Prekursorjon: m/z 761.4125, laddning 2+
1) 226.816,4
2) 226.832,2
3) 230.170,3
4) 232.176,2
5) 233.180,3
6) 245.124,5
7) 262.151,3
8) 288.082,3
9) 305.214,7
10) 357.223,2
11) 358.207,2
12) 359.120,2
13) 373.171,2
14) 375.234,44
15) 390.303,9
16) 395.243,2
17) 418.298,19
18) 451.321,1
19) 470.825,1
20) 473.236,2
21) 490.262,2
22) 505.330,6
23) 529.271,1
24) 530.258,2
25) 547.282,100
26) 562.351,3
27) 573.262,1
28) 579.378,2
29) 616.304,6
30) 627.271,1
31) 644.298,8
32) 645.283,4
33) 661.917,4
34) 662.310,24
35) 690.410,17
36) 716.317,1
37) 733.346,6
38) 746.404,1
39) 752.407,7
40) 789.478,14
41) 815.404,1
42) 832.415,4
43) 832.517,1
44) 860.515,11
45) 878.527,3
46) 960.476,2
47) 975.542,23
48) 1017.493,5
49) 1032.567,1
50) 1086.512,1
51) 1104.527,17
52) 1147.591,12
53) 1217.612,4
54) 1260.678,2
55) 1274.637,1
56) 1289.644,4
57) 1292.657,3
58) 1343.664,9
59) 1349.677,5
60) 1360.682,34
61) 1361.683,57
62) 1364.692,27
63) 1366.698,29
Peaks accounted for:
y2+ +SR: 262.151
y3+ +I: 375.234
y4+ +D: 490.262
y5+ +G: 547.282
y6+ +N[Deamidated]: 662.310
y7+ +A: 733.346
y8+ +V: 832.415
y9+ +Q: 960.476
y10+ +G: 1017.493
y11+ +S: 1104.527
b1+ +[TMTpro]-L: 418.298
b2+ +S: 505.330
b3+ +G: 562.351
b4+ +Q: 690.410
b5+ +V: 789.478
b6+ +A: 860.515
b7+ +N[Deamidated]: 975.542
b8+ +G: 1032.567
b9+ +D: 1147.591
b10+ +I: 1260.678
y2-NH3+: 245.124
y3-H2O+: 357.223
y3-NH3+: 358.207
y4-NH3+: 473.236
y5-H2O+: 529.271
y5-NH3+: 530.258
y6-H2O+: 644.298
y6-NH3+: 645.283
y7-NH3+: 716.317
y11-H2O+: 1086.512
a1+: 390.303
a6+: 832.517
precursor-H2O++: 752.407
internal-N[Deamidated]GD: 288.082
internal-AN[Deamidated]GD: 359.120
internal-GDIS: 373.171
tag ion: 305.214
Best candidate: [TMTpro]-LSGQVAN[Deamidated]GDISR (confidence 0.99)
Molecular formula: C57[13C]7H109N17[15N]2O23
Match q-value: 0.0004
From protein: Uncharacterized protein TP-0789 domain-containing protein (Bd3159, Q6MIJ7)
Residues: 104-115

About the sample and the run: The peptides come from proteins digested with trypsin. Run on Orbitrap Fusion Lumos.